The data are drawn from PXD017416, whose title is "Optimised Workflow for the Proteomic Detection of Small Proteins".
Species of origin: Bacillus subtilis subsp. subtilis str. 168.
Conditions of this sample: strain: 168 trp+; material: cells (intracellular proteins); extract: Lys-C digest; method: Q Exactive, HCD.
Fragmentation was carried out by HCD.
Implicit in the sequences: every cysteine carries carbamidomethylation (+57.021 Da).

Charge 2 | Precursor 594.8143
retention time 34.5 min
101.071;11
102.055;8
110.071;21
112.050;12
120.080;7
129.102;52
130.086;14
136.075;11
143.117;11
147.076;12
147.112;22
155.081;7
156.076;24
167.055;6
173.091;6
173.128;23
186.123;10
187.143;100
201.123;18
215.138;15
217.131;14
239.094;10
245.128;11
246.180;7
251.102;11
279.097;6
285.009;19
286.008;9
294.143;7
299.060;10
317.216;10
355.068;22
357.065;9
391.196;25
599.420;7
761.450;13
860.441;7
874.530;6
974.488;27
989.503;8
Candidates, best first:
- TLNDNNTVAVK, 0.99
Formula: C49H85N15O19
Theoretical neutral mass: 1187.6146 Da
Intensity explained: 40%
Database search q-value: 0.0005
Source protein: Large ribosomal subunit protein uL6 (rplF, P46898)
Observed mass: 1187.614 Da
Termini: one end was not made by the enzyme
Order taken from the database: T1-L2, D4-V8
Fragment ions: 147.112 y1, 246.180 y2, 317.216 y3, 860.441 y8, 974.488 y9, 215.138 b2, 129.102 y1-H2O, 130.086 y1-NH3, 187.143 a2